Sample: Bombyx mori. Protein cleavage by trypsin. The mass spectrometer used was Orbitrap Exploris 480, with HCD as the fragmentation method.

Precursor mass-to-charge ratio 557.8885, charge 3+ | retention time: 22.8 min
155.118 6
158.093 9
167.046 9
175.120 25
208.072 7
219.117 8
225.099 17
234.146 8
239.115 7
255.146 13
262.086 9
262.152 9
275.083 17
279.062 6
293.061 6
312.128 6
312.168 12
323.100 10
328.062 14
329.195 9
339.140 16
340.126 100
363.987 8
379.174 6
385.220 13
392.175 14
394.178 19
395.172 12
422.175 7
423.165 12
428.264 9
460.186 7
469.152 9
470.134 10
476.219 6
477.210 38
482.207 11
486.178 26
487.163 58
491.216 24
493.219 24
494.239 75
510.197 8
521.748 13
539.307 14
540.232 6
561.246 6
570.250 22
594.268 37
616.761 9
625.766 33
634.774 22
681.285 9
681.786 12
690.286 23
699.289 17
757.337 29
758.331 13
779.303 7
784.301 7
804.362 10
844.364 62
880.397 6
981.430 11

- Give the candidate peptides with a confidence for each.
  NC[Carbamidomethyl]EEGTHSYTTGC[Carbamidomethyl]R [0.99]

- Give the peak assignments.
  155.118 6 none
158.093 9 y(1)-NH3+
167.046 9 none
175.120 25 y(1)+
208.072 7 none
219.117 8 none
225.099 17 none
234.146 8 none
239.115 7 none
255.146 13 none
262.086 9 none
262.152 9 none
275.083 17 b(2)+
279.062 6 none
293.061 6 none
312.128 6 none
312.168 12 none
323.100 10 none
328.062 14 none
329.195 9 none
339.140 16 none
340.126 100 none
363.987 8 none
379.174 6 y(6)++
385.220 13 none
392.175 14 y(3)+
394.178 19 none
395.172 12 none
422.175 7 none
423.165 12 none
428.264 9 none
460.186 7 none
469.152 9 none
470.134 10 none
476.219 6 none
477.210 38 none
482.207 11 y(8)-H2O++
486.178 26 none
487.163 58 none
491.216 24 y(8)++
493.219 24 y(4)+
494.239 75 none
510.197 8 none
521.748 13 none
539.307 14 none
540.232 6 none
561.246 6 y(10)-H2O++
570.250 22 y(10)++
594.268 37 y(5)+
616.761 9 none
625.766 33 y(11)-H2O++
634.774 22 y(11)++
681.285 9 none
681.786 12 none
690.286 23 y(12)-H2O++
699.289 17 y(12)++
757.337 29 y(6)+
758.331 13 none
779.303 7 y(13)++
784.301 7 none
804.362 10 none
844.364 62 y(7)+
880.397 6 none
981.430 11 y(8)+

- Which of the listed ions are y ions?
  y1, y3, y4, y5, y6, y7, y8, y10, y11, y12 and y13.